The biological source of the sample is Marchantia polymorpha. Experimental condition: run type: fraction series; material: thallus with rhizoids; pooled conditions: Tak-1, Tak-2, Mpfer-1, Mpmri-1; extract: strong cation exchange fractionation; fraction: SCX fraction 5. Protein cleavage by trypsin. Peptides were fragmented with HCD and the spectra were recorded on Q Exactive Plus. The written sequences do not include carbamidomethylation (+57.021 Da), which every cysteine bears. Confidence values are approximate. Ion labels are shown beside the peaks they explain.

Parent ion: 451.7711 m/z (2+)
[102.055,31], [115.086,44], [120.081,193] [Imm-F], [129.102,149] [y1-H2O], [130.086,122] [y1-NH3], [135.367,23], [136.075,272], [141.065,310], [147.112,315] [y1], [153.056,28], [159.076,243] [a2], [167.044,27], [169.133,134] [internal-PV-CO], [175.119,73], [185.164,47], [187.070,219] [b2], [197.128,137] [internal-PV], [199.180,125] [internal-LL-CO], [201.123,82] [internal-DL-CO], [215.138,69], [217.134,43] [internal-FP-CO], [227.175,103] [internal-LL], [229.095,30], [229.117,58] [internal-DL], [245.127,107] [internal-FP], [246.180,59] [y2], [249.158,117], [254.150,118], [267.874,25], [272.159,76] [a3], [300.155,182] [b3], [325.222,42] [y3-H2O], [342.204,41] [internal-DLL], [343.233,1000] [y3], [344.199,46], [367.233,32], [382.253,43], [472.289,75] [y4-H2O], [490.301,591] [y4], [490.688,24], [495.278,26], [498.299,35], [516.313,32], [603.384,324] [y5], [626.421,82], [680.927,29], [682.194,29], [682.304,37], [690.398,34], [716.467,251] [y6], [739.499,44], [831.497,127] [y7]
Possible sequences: {"ADLLFPVK": "firm"}
Modified residues: none | Chemical formula: C44H71N9O11 | Bond coverage: 7 of 7 | Observed mass: 901.528 Da